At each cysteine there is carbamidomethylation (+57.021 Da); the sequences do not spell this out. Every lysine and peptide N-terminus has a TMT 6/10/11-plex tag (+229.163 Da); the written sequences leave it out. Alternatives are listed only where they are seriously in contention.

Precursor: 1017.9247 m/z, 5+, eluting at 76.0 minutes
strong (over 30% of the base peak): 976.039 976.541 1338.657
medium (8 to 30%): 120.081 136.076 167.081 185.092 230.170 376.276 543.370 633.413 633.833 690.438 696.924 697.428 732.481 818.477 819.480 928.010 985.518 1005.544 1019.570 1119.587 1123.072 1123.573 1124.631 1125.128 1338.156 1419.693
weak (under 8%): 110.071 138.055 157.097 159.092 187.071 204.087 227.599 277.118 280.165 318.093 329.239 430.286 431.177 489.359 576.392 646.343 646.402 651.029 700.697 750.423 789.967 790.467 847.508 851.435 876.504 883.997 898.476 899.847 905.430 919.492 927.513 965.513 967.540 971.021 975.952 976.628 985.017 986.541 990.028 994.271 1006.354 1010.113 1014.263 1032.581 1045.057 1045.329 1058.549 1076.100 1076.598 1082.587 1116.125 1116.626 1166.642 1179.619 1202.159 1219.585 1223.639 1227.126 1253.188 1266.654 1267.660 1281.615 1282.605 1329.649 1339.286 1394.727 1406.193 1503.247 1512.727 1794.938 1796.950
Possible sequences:
- VTLFEGENFQGCKFELSDDYPSLPSMGWTSKDVGSLK (99%)
Modified residues: only the fixed ones
Formula: C218[13C]16H358N48[15N]4O69S2
Monoisotopic mass: 5084.5963 Da
Bond coverage: 31 of 36
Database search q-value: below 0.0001
Observed mass: 5084.587 Da
Order not shown by the fragments: G11-K13, S17-D19, S30-K31
Assignments: 976.541: y14 2+ iso1; 976.039: y14 2+; 1338.657: b19 2+ iso1; 1125.128: y17 2+ iso1; 819.480: b5; 230.170: whole tag; 120.081: F immonium; 136.076: Y immonium; 1124.631: y17 2+; 818.477: y11 2+; 1338.156: b19 2+; 1123.573: b15 2+ iso1; 690.438: b4; 633.413: y4; 167.081: int(PS-H2O); 732.481: y5; 1119.587: b8; 185.092: int(PS); 928.010: y13 2+ iso1; 376.276: y1; 697.428: y9 2+ iso1; 696.924: y9 2+; 1123.072: b15 2+; 1005.544: b7; 985.518: b13 2+ iso1; 1419.693: b20 2+; 543.370: b3; 1179.619: b16 2+; 1058.549: b14 2+; 790.467: y10 2+ iso1; 329.239: b1; 1076.598: y16 2+ iso1; 876.504: b6; 646.402: y8 2+; 927.513: y13 2+; 883.997: y12 2+; 789.967: y10 2+; 651.029: y14 3+; 430.286: b2; 157.097: int(VG); 1267.660: b9 iso1; 159.092: W immonium; 985.017: b13 2+; 318.093: int(SDD); 1032.581: y15 2+; 1266.654: b9; 1076.100: y16 2+; 489.359: y2; 847.508: y6; 1329.649: b19-NH3 2+; 277.118: int(FE); 576.392: y3; 187.071: int(EG); 1394.727: b10; 431.177: int(LSDD)

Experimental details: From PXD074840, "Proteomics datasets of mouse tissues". Source species: Mus musculus. The sample: strain: C57BL/6N; sex: male and female mixed in TMT set. Proteins were subjected to digestion with trypsin. Fragmentation: HCD; instrument: Orbitrap Exploris 240.